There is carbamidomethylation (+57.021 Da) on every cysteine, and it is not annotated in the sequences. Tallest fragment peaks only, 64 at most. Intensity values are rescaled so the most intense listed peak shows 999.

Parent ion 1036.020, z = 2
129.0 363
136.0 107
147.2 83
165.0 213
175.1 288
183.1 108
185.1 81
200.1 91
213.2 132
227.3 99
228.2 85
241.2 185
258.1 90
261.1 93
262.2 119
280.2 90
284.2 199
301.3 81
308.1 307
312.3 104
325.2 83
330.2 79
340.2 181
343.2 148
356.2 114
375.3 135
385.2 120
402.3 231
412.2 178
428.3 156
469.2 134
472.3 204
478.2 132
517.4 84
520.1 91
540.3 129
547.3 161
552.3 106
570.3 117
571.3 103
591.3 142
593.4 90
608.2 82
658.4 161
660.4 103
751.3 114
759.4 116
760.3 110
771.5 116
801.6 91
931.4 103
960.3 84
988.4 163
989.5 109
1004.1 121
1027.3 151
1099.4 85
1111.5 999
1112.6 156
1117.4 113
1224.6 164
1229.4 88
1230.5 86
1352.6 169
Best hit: M[Oxidation]CPDAQGALPGSVISVSPLR (very strong, 99%)
Calculated monoisotopic mass: 2070.0238 Da
Bond coverage: 11 of 19
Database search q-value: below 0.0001
Precursor neutral mass: 2070.025 Da
Fragment matches: {"y1": 175.1, "y3": 385.2, "y4": 472.3, "y6": 658.4, "y7": 771.5, "y11": 1111.5, "y12": 1224.6, "y14": 1352.6, "b2": 308.1, "b4": 520.1, "b5": 591.3, "b9": 960.3, "a2": 280.2, "prec-H2O²⁺": 1027.3, "y11+i": 1112.6}

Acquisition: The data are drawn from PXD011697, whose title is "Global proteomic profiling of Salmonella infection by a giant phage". Sample from Salmonella phage SPN3US. Experimental condition: material: cells; medium: M9CA medium with glucose. Proteins were cut into peptides with trypsin. For these measurements the instrument was Orbitrap Fusion Lumos. Low-resolution MS/MS; allow 0.5 m/z on fragment masses.